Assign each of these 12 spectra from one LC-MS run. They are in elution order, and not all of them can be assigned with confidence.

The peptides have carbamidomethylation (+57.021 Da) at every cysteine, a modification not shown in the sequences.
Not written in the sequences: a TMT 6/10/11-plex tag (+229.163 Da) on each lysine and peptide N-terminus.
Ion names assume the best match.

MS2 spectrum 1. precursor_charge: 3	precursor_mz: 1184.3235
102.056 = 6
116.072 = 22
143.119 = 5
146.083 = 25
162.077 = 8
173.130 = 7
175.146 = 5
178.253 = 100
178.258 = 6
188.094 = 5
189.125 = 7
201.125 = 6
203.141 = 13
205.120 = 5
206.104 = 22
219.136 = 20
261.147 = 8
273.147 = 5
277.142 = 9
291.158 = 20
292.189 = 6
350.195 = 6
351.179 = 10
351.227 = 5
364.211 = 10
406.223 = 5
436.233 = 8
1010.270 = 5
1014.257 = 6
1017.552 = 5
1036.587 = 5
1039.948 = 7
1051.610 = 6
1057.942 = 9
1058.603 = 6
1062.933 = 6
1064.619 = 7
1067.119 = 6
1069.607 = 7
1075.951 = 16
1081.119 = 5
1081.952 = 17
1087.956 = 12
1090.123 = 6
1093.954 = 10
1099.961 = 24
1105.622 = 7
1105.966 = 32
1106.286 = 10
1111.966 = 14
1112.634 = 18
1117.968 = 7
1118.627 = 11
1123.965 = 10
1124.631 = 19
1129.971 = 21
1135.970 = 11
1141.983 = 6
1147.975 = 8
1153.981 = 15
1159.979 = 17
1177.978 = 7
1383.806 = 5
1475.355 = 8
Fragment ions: none
Peptide: none found

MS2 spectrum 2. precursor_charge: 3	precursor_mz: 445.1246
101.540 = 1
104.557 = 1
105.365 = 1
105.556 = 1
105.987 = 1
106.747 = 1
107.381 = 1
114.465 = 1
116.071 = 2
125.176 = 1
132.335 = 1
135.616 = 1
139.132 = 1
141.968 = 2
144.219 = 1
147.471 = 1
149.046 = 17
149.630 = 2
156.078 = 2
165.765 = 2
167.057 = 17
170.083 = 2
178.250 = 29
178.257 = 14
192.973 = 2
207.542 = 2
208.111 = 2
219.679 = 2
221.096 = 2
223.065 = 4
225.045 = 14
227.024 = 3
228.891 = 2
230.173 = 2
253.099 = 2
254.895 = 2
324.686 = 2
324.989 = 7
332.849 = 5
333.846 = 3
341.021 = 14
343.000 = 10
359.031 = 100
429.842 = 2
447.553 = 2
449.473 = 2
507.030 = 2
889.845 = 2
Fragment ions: none
Peptide: no reliable match

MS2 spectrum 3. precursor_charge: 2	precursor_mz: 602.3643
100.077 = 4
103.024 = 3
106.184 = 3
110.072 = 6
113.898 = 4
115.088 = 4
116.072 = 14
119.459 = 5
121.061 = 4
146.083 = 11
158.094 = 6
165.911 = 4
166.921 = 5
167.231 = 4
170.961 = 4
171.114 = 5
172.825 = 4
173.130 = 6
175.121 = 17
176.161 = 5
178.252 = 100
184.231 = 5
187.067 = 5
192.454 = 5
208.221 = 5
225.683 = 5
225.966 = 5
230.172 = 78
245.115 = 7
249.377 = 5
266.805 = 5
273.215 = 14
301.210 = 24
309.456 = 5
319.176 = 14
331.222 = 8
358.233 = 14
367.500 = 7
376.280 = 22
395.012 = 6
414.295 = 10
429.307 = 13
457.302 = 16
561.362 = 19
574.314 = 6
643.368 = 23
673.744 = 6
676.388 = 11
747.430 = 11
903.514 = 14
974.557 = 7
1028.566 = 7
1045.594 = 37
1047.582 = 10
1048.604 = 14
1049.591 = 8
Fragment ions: 376.28 = y1 | 561.36 = y3 | 676.39 = y4 | 747.43 = y5 | 903.51 = y7 | 301.21 = b1 | 358.23 = b2 | 457.30 = b3 | 643.37 = b5 | 273.22 = a1 | 429.31 = a3 | 230.17 = cleaved tag
Peptide: AGVADNAK
Match confidence: likely

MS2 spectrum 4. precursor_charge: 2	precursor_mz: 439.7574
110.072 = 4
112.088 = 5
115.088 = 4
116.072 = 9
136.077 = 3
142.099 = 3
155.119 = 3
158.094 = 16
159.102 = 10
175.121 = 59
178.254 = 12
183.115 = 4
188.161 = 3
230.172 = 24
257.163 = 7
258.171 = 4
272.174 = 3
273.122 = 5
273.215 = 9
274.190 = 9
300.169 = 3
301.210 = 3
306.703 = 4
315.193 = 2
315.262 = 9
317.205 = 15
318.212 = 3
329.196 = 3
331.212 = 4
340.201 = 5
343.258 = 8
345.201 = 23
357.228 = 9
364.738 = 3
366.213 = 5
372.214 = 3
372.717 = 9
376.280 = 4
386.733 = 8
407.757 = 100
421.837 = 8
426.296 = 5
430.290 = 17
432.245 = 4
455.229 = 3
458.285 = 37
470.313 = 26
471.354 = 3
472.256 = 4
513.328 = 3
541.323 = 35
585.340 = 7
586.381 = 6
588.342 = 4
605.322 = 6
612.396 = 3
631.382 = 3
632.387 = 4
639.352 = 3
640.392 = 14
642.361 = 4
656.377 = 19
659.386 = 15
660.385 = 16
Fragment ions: none
Peptide: unknown

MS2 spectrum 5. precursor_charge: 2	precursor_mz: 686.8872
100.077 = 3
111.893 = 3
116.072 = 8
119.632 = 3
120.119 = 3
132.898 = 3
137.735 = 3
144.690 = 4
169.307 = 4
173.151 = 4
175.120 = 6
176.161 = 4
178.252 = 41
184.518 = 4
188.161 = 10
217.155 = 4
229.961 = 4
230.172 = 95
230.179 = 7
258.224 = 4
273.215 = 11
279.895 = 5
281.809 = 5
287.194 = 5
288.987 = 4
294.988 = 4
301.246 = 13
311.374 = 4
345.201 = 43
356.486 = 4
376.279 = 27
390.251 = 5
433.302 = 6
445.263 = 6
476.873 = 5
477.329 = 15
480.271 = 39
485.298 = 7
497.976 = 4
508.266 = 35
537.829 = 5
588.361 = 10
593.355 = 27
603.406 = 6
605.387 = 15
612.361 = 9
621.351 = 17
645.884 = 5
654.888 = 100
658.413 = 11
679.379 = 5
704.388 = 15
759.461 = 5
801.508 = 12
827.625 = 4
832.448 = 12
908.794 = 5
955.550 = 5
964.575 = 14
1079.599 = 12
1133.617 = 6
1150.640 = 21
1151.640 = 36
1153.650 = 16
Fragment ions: 376.28 = y1 | 477.33 = y2 | 605.39 = y3 | 345.20 = b1 | 508.27 = b2 | 621.35 = b3 | 588.36 = y3-17 | 801.51 = y5-64 | 964.58 = y6-64 | 704.39 = b4-64 | 832.45 = b5-64 | 480.27 = a2 | 593.36 = a3 | 654.89 = precursor-64^2+ | 230.17 = cleaved tag
Peptide: DYIM[Oxidation]QTK
Match confidence: likely

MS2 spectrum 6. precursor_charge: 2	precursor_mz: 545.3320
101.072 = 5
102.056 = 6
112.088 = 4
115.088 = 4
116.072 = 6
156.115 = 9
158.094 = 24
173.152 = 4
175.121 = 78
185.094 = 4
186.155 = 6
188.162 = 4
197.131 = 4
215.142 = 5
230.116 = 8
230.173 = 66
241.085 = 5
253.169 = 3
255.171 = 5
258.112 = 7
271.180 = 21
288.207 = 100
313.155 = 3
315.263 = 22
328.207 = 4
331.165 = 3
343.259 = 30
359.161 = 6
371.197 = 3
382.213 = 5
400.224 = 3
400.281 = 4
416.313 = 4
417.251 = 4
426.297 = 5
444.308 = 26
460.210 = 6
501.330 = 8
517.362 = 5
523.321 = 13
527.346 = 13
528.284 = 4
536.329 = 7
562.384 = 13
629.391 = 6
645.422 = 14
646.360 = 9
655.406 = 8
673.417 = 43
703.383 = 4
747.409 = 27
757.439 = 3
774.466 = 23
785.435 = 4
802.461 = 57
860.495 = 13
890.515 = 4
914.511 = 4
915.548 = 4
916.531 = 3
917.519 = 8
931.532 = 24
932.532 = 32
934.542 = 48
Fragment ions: 175.12 = y1 | 288.21 = y2 | 417.25 = y3 | 646.36 = y5 | 747.41 = y6 | 343.26 = b1 | 444.31 = b2 | 673.42 = b4 | 802.46 = b5 | 915.55 = b6 | 158.09 = y1-17 | 271.18 = y2-17 | 400.22 = y3-17 | 528.28 = y4-17 | 426.30 = b2-18 | 527.35 = b3-18 | 655.41 = b4-18 | 785.44 = b5-17 | 315.26 = a1 | 416.31 = a2 | 517.36 = a3 | 645.42 = a4 | 774.47 = a5 | 536.33 = precursor-18^2+ | 230.12 = internal TQ | 258.11 = internal QE | 313.16 = internal TTQ-18 | 331.17 = internal TTQ | 359.16 = internal TQE | 371.20 = internal QEL | 460.21 = internal TTQE | 101.07 = Q immonium | 102.06 = E immonium | 112.09 = R-17 immonium | 230.17 = cleaved tag
Peptide: LTTQELR
Match confidence: possible

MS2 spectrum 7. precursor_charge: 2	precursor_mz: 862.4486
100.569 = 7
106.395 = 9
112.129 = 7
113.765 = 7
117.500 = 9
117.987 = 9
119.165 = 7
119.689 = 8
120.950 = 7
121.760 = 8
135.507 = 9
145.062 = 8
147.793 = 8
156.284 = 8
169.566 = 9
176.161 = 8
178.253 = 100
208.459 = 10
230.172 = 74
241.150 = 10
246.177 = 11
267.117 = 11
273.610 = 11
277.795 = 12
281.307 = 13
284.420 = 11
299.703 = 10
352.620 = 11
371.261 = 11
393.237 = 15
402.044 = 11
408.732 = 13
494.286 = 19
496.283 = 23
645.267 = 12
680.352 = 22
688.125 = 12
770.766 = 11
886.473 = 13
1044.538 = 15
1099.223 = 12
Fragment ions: none
Peptide: no peptide assigned

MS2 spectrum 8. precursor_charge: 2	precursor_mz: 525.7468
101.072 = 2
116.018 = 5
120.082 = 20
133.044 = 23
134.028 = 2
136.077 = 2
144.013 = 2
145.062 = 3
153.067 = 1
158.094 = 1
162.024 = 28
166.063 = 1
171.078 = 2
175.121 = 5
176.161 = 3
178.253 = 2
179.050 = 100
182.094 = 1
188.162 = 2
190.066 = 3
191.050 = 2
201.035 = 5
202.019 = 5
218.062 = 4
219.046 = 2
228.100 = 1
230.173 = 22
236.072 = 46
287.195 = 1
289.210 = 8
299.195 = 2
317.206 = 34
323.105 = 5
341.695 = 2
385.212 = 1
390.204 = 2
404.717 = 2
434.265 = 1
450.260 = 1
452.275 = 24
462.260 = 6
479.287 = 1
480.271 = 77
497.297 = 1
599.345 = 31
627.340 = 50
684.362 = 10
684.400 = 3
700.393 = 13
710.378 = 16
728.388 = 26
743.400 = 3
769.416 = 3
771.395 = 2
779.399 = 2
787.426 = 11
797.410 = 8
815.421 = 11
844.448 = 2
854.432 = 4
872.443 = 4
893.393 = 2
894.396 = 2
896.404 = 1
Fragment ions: none
Peptide: not identified

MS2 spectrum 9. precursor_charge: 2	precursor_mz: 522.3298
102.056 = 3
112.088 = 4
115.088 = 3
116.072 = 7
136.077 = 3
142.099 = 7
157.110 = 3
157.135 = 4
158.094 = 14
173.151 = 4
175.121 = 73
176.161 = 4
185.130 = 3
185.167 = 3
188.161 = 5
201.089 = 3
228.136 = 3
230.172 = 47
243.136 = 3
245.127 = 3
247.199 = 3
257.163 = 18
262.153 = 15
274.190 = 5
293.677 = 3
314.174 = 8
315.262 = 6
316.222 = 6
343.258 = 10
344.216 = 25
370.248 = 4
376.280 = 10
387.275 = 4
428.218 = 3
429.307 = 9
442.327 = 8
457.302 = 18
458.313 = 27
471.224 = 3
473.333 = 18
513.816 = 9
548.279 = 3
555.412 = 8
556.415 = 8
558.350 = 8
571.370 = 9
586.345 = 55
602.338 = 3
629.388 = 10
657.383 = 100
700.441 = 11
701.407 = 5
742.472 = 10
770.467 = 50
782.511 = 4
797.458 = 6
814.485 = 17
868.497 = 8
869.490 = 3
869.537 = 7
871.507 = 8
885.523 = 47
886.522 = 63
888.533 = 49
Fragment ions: 175.12 = y1 | 274.19 = y2 | 387.28 = y3 | 458.31 = y4 | 700.44 = y6 | 344.22 = b1 | 457.30 = b2 | 586.35 = b3 | 657.38 = b4 | 770.47 = b5 | 869.54 = b6 | 157.11 = y1-18 | 158.09 = y1-17 | 257.16 = y2-17 | 370.25 = y3-17 | 316.22 = a1 | 429.31 = a2 | 558.35 = a3 | 629.39 = a4 | 742.47 = a5 | 513.82 = precursor-17^2+ | 157.14 = internal AI-28 | 185.13 = internal AI | 201.09 = internal EA | 243.14 = internal LE | 314.17 = internal LEA | 102.06 = E immonium | 112.09 = R-17 immonium | 230.17 = cleaved tag
Peptide: NLEAIVR
Match confidence: possible
Alternative assignments: NIEAIVR, possible
Leucine and isoleucine cannot be told apart here.

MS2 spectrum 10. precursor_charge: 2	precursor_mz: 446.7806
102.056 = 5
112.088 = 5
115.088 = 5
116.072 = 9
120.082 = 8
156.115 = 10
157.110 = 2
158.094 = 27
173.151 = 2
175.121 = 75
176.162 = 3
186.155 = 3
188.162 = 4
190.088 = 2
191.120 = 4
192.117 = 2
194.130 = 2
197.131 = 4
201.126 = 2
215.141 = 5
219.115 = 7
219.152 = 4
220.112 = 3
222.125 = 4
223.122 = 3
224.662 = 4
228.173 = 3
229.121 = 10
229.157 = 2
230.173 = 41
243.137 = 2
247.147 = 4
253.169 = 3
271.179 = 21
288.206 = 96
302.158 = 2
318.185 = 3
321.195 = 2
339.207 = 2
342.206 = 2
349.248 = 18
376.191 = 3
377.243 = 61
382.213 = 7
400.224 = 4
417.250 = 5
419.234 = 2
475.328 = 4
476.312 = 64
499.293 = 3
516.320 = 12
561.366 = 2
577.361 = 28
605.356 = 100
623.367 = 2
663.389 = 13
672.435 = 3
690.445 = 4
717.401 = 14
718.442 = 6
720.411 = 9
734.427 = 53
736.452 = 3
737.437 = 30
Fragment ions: none
Peptide: not identified

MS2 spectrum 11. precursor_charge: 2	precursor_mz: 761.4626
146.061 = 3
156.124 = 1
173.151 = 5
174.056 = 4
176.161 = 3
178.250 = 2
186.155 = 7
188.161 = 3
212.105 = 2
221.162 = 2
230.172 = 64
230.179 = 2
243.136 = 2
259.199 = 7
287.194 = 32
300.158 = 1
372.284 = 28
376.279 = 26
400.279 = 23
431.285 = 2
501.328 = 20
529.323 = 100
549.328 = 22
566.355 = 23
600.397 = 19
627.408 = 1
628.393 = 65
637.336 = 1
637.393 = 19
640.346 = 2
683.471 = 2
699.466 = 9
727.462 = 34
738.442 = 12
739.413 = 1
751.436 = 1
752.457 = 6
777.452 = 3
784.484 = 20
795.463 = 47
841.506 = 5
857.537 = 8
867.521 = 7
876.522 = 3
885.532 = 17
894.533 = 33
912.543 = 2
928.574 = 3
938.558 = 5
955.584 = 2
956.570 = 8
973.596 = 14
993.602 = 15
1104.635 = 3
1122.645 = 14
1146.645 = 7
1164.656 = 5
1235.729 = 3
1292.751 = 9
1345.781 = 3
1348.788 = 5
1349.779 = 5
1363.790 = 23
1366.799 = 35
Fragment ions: none
Peptide: not identified

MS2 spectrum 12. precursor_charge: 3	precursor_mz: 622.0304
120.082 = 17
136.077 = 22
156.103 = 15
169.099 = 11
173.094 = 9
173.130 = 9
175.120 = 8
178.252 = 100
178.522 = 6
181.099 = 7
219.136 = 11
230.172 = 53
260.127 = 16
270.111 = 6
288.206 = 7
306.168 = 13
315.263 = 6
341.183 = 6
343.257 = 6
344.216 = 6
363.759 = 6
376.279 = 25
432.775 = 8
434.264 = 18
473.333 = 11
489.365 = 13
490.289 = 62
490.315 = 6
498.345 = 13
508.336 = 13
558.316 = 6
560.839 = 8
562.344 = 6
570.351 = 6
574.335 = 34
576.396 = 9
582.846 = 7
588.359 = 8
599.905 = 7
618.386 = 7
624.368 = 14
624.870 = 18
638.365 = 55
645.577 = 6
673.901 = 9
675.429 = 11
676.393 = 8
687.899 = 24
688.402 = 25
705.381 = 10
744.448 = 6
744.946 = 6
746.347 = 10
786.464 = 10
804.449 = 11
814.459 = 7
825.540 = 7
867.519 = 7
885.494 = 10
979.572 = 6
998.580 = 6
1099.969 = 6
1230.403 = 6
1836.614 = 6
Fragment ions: none
Peptide: no peptide assigned

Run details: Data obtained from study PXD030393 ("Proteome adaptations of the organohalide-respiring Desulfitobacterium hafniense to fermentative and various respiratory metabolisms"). Species: Desulfitobacterium hafniense DCB-2. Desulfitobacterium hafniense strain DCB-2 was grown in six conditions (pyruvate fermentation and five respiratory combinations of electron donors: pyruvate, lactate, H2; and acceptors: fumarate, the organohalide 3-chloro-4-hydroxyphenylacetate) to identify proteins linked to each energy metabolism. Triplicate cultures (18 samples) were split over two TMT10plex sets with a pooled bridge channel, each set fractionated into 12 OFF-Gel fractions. The sample: strain: DCB-2; material: cells; extract: OFF-Gel peptide fraction; fraction: 06. The digestion used trypsin. Which instrument and fragmentation? Orbitrap Fusion Lumos and HCD.